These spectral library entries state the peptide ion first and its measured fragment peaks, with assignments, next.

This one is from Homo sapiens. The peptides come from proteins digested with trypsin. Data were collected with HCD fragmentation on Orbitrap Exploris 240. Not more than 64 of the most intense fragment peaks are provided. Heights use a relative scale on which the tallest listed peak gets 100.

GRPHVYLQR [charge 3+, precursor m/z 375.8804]
101.0711 6.2 [imm. Q]
102.0552 5.3
110.0713 23.4 [imm. H]
112.0869 9.7 [imm. R-NH3]
115.0866 7.7
116.0704 5.3
119.0493 3.6
120.0807 8.5
129.1021 19.7
130.0862 4.2
136.0754 73.2 [imm. Y]
147.1126 4.9
157.0600 6.0
158.0922 5.4 [y1-NH3]
175.1186 42.3 [y1]
181.1018 4.9
197.1029 15.6 [b2-NH3]
207.1237 4.1 [PH-CO internal]
210.6264 94.0
214.1294 13.8 [b2]
224.6237 30.9 [b4++]
235.1183 4.7 [PH internal]
235.1434 8.6 [VY-CO internal]
242.1494 3.7 [LQ internal]
244.1648 6.9
249.1591 7.2
260.1604 13.8
263.1378 3.7 [VY internal]
269.1243 4.0
272.1713 3.4
274.1566 7.2 [b5++]
286.1505 13.0 [y2-NH3]
287.0065 9.8
288.2021 3.7
289.1387 3.8
301.1296 4.2
303.1764 13.0 [y2]
303.2133 3.5
322.0261 4.4
341.6927 3.4
355.6888 3.7 [b6++]
357.0676 21.5
358.1422 3.3
359.0652 9.2
360.6982 4.5
389.2085 19.8
391.6889 5.4
399.2336 3.3 [y3-NH3]
400.2646 3.5
416.2605 46.0 [y3]
420.2453 27.3 [a4]
423.1050 4.3
448.2404 100.0 [b4]
456.2063 5.4
470.7416 3.3
485.9398 3.3
506.7331 11.5
519.3162 9.5 [a5]
547.3088 11.1 [b5]
548.3031 4.5
562.3032 4.8
579.3233 79.4 [y4]
678.3924 14.8 [y5]
765.3441 3.3
Probability: 99%

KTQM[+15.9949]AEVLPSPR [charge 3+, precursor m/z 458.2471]
102.0552 12.7 [imm. E]
110.0715 20.8
112.0870 4.0 [imm. R-NH3]
120.0808 12.3
129.1020 35.6
130.0859 5.6
136.0755 8.3
141.0658 4.9
147.1125 12.7
155.0814 4.1
159.0760 26.1
162.7962 4.0
167.0555 11.9
169.0962 5.6
175.1186 18.5 [y1]
185.1643 9.6
187.0706 14.1
187.1433 7.1
201.0874 4.4
201.1226 5.8
213.1591 4.3
215.1391 3.8
223.0627 5.7
225.0423 16.1
227.1023 8.2
228.6313 15.6 [y4++]
239.0943 18.3
253.1243 5.6 [b4++]
255.1442 9.4 [y2-NH3]
272.1703 12.8 [y2]
274.1859 10.9
288.2021 5.7
295.1031 4.4
299.0605 15.6
353.1661 3.9 [b6++]
359.0285 5.1
359.2027 10.1 [y3]
366.2218 15.5
401.7416 7.4
416.2979 6.0
426.2446 5.4
432.2641 4.5
438.2431 9.2 [y4-H2O]
439.2294 4.2 [y4-NH3]
450.2504 4.8
456.2552 100.0 [y4]
508.2141 3.9
517.2257 7.4
529.3785 12.6
569.3392 6.7 [y5]
576.2789 8.5 [b5]
603.3416 7.0
641.3271 5.2 [b6-CH4SO]
644.4106 11.7
668.3811 5.0
687.3094 4.3 [b6-H2O]
692.2926 6.9
704.3273 5.5
705.3200 19.1 [b6]
731.4398 27.7
740.3928 9.1 [b7-CH4SO]
776.3930 5.4 [a7]
804.3868 23.4 [b7]
839.3585 8.7
Probability: 99%

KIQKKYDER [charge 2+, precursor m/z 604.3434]
101.0716 2.6 [imm. Q]
101.1078 4.4 [a1]
101.5698 2.3
110.0717 7.8
115.0870 5.5
129.1026 58.1
129.1122 3.1 [imm. R]
138.0547 2.7
144.8462 2.5
162.6943 4.8
175.1195 20.6 [y1]
195.1131 4.6
197.1652 8.3
212.1394 5.2
220.4110 2.7
239.1509 7.9
240.1333 5.9
242.1514 3.3 [IQ internal]
249.0515 3.6
257.1989 3.0 [KK internal]
267.0642 3.5
286.1513 3.9 [y2-H2O]
304.1617 100.0 [y2]
325.2255 3.2
352.2346 5.2 [b3-H2O]
355.1777 2.5
370.2454 4.5 [b3]
419.1882 4.2 [y3]
462.7896 3.1
471.2927 19.5
473.2519 2.6
474.7499 10.2 [y7-H2O++]
475.2449 17.7 [y7-NH3++]
483.7551 5.6 [y7++]
490.2671 3.4
498.3405 7.8 [b4]
532.3005 3.0
540.2991 6.4 [y8++]
582.2522 6.9 [y4]
595.8309 13.5 [prec-NH3++]
626.4351 3.8 [b5]
646.3215 4.1
647.6690 3.1
710.3491 21.5 [y5]
752.3845 3.0
758.0688 6.4
758.3976 3.2
758.7354 5.5
776.4199 2.8
838.4399 22.0 [y6]
886.5222 4.0 [b7-H2O]
904.5223 20.2 [b7]
949.4748 8.2 [y7-NH3]
966.5031 20.9 [y7]
1079.5702 8.1
Probability: 99%

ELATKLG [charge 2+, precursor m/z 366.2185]
100.0759 1.3
102.0552 6.0 [a1]
111.0442 2.2
113.0710 1.6
120.0809 1.5
129.0658 8.9
129.1022 100.0
131.0702 1.5
133.0859 1.6
141.0657 9.6
145.0972 5.6
152.1071 1.2
155.0701 1.4
155.0813 1.9
157.1333 3.7
170.1173 3.1
173.0923 5.4
185.1284 3.2
189.1229 5.0 [y2]
196.1079 1.4
197.1282 91.7
197.1644 5.3
212.1392 4.8
214.6290 1.1
215.1387 37.4 [a2]
222.1239 1.1
224.1758 1.4
225.1229 11.3 [b2-H2O]
230.1495 27.2
236.1493 3.4 [y5-H2O++]
240.1338 2.9
242.1859 2.9
243.1343 3.4 [b2]
245.1548 4.9 [y5++]
268.1650 2.9
270.1798 2.0
283.1759 8.5 [ATK-H2O internal]
292.6929 1.8 [y6-H2O++]
296.1607 2.9 [b3-H2O]
300.1918 1.2 [y3-NH3]
301.1867 14.5 [ATK internal]
308.1956 1.0
317.2180 29.8 [y3]
325.2220 3.2 [TKL-H2O internal]
335.2074 1.3
343.2337 7.2 [TKL internal]
348.2088 2.6
353.2166 2.0
370.2469 1.8
378.2510 1.8
379.1941 1.6
386.2751 2.7
396.2599 18.5
397.2075 2.9 [b4-H2O]
400.2569 1.5 [y4-H2O]
414.2704 27.5 [LATK internal]
418.2654 27.5 [y4]
428.2495 4.0
471.2920 7.6 [y5-H2O]
489.3026 33.8 [y5]
507.2918 2.1
620.3769 1.5
638.3821 1.9 [b6-H2O]
Probability: 90%